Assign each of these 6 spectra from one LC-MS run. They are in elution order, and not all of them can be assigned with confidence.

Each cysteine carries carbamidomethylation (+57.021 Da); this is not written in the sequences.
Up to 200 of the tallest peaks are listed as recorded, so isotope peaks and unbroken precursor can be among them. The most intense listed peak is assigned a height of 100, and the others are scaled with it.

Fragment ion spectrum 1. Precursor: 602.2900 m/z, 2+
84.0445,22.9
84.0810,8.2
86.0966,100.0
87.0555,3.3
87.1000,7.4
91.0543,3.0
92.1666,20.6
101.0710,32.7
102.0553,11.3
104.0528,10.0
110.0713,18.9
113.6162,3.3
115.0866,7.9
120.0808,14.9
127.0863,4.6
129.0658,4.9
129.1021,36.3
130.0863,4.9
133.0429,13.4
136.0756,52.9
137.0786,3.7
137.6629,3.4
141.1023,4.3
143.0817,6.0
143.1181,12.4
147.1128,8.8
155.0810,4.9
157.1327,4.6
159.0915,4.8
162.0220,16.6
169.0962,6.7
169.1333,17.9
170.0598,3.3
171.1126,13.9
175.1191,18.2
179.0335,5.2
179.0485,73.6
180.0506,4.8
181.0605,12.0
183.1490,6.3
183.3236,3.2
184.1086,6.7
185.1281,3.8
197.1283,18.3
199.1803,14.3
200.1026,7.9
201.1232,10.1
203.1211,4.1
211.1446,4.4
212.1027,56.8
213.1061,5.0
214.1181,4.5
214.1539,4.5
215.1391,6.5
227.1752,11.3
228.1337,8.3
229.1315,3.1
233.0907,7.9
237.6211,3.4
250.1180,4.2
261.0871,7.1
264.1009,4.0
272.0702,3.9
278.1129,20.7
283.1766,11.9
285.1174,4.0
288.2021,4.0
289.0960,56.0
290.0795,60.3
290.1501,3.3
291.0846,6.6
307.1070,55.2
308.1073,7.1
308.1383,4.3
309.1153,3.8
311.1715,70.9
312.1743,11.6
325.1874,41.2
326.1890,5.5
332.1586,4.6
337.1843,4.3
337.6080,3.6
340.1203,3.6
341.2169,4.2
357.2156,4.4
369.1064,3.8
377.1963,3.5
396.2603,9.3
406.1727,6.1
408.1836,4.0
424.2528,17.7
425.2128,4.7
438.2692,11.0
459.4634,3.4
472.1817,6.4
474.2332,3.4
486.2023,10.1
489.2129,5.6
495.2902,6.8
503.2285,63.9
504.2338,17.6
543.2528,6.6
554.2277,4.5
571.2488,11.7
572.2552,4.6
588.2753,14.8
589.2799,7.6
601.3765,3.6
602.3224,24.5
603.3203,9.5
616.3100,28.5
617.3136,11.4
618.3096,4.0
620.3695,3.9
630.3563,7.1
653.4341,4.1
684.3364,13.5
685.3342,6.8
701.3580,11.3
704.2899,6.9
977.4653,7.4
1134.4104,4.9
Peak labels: 179.0485 (y1); 307.1070 (y2); 406.1727 (y3); 503.2285 (y4); 616.3100 (y5); 278.1129 (b2); 489.2129 (b4); 588.2753 (b5); 701.3580 (b6); 289.0960 (y2-H2O); 290.0795 (y2-NH3); 486.2023 (y4-NH3); 261.0871 (b2-NH3); 472.1817 (b4-NH3); 571.2488 (b5-NH3); 684.3364 (b6-NH3); 250.1180 (a2); 311.1715 (int PNV); 325.1874 (int PVQ); 424.2528 (int PNVL); 425.2128 (int NPNV); 438.2692 (int LPVQ); 84.0445 (imm. Q-NH3); 86.0966 (imm. L/I); 87.0555 (imm. N); 101.0710 (imm. Q); 133.0429 (imm. C(cam)); 136.0756 (imm. Y); 87.1000 (imm. L/I iso1); 137.0786 (imm. Y iso1); 180.0506 (y1 iso1); 291.0846 (y2-NH3 iso1); 308.1073 (y2 iso1); 312.1743 (int PNV iso1); 326.1890 (int PVQ iso1); 504.2338 (y4 iso1); 572.2552 (b5-NH3 iso1); 589.2799 (b5 iso1); 617.3136 (y5 iso1); 685.3342 (b6-NH3 iso1)
Best candidate: YNPNVLPVQC (near certain, 99%)
Mods: only the fixed ones
Chemical formula: C53H82N14O16S
Stretches of unproven order: Y1-N2, P3-N4

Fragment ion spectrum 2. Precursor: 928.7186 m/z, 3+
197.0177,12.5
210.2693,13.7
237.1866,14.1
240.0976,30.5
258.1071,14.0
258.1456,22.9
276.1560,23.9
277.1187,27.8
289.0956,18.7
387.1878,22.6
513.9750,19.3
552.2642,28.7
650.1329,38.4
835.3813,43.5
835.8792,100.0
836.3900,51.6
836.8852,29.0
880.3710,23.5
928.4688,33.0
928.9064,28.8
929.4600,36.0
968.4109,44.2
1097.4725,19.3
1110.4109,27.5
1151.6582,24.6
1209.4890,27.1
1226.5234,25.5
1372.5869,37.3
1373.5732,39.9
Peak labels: 276.1560 (y2); 552.2642 (y4); 968.4109 (y7); 1097.4725 (y8); 1226.5234 (y9); 1373.5732 (y10); 258.1456 (y2-H2O); 387.1878 (y3-H2O); 1209.4890 (y9-NH3)
Best candidate: TTPQYM[Oxidation]EGMEQVFEQ[Deamidated]CQQFEEK (toss-up, 45%); alternatively TTPQYMEGM[Oxidation]EQVFEQ[Deamidated]CQQFEEK (long shot, 35%)
The peaks do not settle the modification site.

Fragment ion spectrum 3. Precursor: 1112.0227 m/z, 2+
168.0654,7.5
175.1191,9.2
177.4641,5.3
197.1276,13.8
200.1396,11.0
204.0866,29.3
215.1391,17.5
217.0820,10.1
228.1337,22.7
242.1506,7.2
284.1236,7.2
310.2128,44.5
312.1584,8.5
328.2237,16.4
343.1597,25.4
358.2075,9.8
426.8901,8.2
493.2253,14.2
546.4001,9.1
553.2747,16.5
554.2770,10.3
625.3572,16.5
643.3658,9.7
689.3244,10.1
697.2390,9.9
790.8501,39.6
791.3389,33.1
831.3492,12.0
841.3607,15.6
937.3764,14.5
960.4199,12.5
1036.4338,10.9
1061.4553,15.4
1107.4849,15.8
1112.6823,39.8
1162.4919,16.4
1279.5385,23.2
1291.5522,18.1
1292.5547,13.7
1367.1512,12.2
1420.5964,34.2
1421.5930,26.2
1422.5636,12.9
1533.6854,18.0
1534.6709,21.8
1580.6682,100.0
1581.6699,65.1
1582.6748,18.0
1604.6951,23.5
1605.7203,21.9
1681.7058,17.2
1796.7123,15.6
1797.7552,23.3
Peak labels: 493.2253 (y3); 937.3764 (y7); 1036.4338 (y8); 1107.4849 (y9); 1279.5385 (y11); 1580.6682 (y14); 790.8501 (y14++); 1681.7058 (y15); 841.3607 (y15++); 215.1391 (b2); 328.2237 (b3); 643.3658 (b6); 197.1276 (b2-H2O); 310.2128 (b3-H2O); 625.3572 (b6-H2O); 217.0820 (int DT); 343.1597 (int GDAV); 1581.6699 (y14 iso1); 1582.6748 (y14 iso2)
Best candidate: LTIVDTPGFGDAVNNSECWK (very likely, 90%)
Mods: only the fixed ones
Chemical formula: C97H147N25O33S
Stretches of unproven order: L1-T2, V4-D5, P7-F9, G10-D11, N14-E17, C18-K20

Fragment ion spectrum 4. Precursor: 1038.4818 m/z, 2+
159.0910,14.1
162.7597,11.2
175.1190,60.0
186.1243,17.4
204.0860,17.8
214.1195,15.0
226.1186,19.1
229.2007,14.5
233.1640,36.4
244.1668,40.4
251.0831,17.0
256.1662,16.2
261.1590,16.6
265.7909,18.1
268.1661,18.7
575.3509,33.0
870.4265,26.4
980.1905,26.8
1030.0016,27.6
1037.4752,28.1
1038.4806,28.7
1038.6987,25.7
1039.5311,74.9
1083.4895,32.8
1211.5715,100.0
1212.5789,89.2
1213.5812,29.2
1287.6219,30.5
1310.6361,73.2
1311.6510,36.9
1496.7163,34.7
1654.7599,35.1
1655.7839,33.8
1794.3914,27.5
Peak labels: 175.1190 (y1); 575.3509 (y5); 1211.5715 (y10); 1310.6361 (y11); 1496.7163 (y13); 1654.7599 (y15); 261.1590 (b2); 233.1640 (a2); 1212.5789 (y10 iso1); 1213.5812 (y10 iso2)
Best candidate: LFCSADAVCFDVDSTVIR via the M+1 peak (very likely, 90%)
Mods: only the fixed ones
Chemical formula: C89H139N23O30S2
Stretches of unproven order: L1-F2, S4-A5, D6-A7, C9-D13, S14-I17

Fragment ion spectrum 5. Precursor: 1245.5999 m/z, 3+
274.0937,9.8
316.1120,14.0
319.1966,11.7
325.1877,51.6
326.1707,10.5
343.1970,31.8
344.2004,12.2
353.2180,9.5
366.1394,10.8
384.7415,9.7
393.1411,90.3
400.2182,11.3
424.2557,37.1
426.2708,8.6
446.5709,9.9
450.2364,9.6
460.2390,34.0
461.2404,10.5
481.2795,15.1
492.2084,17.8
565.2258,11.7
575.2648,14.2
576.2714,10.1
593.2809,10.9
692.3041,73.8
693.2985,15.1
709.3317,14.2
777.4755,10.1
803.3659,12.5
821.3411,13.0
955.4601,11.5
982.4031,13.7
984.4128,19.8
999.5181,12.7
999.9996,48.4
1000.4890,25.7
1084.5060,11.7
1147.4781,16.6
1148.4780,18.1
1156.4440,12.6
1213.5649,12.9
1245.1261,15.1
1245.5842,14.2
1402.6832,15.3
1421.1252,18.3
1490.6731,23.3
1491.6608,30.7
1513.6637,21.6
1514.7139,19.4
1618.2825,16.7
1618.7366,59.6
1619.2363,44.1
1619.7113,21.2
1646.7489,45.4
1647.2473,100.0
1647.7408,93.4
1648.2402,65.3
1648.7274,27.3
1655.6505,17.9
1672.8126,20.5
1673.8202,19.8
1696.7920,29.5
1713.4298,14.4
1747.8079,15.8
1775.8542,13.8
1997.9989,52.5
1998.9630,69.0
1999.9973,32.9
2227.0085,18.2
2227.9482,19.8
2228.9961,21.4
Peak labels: 692.3041 (y6); 821.3411 (y7); 984.4128 (y8); 1147.4781 (y9); 1491.6608 (y13); 1513.6637 (y27++); 1618.7366 (y29++); 1647.2473 (y30++); 1696.7920 (y31++); 343.1970 (b4); 325.1877 (b4-H2O); 424.2557 (b5-H2O); 481.2795 (b6-H2O); 1245.5842 (parent+++); 344.2004 (b4 iso1); 1148.4780 (y9 iso1); 1619.2363 (y29++ iso1); 1647.7408 (y30++ iso1); 1648.2402 (y30++ iso2)
Best candidate: AVATVGPISVAMDASHPSLQ[Deamidated]FYSSGIYYEPNCSSK (toss-up, 40%); alternatively AVATVGPISVAMDASHPSLQFYSSGIYYEPNCSSK via the M+1 peak (long shot, 10%)
Either deamidation, or the instrument picked a heavier isotope.

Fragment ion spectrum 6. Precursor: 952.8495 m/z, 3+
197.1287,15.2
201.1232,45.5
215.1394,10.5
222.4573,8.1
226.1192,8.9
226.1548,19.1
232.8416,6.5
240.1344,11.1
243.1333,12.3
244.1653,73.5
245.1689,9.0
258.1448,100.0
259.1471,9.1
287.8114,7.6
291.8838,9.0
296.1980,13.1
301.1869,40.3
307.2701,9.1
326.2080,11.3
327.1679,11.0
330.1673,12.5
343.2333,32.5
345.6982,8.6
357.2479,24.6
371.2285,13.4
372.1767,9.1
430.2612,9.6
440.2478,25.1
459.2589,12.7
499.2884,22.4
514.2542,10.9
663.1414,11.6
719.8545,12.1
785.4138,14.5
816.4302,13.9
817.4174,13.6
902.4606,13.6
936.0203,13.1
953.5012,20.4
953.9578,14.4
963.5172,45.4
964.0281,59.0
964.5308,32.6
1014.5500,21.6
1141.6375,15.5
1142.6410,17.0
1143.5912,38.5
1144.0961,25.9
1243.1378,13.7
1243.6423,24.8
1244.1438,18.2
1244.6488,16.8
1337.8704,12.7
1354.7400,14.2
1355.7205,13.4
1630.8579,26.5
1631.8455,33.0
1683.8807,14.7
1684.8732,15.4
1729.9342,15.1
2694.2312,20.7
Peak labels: 244.1653 (y2); 357.2479 (y3); 1141.6375 (y10); 1355.7205 (y12); 1631.8455 (y14); 816.4302 (y14++); 964.0281 (y17++); 1014.5500 (y18++); 1143.5912 (y20++); 1243.6423 (y22++); 201.1232 (b2); 258.1448 (b3); 371.2285 (b4); 226.1548 (y2-H2O); 240.1344 (b3-H2O); 440.2478 (b5-H2O); 1354.7400 (b13-H2O); 343.2333 (a4); 197.1287 (int PV); 215.1394 (int TI); 243.1333 (int LE); 296.1980 (int PVV); 330.1673 (int SLE); 372.1767 (int LEE); 245.1689 (y2 iso1); 259.1471 (b3 iso1); 964.5308 (y17++ iso1); 1142.6410 (y10 iso1); 1144.0961 (y20++ iso1); 1244.1438 (y22++ iso1); 1244.6488 (y22++ iso2)
Best candidate: SLGLSLEETPVVFEN[Deamidated]VSFHQATILPK (very likely, 85%)
Mods: deamidation on N15
Chemical formula: C131H206N30O41
Stretches of unproven order: S1-L2, S5-L6, P10-V12, F13-E14, N15-V16, S17-I23, P25-K26

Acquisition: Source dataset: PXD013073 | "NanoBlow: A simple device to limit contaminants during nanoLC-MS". Sample species: Mus musculus. Whole mouse brain lysed in SDC, reduced/alkylated, trypsin digested, HLB-SPE cleanup; Easy-nLC 1000 with 7 cm C18-AQ column, 12 or 120 min gradients, Q Exactive positive mode, top-15 DDA HCD. The protease here was trypsin. The spectra come from Q Exactive, and fragmentation was by HCD.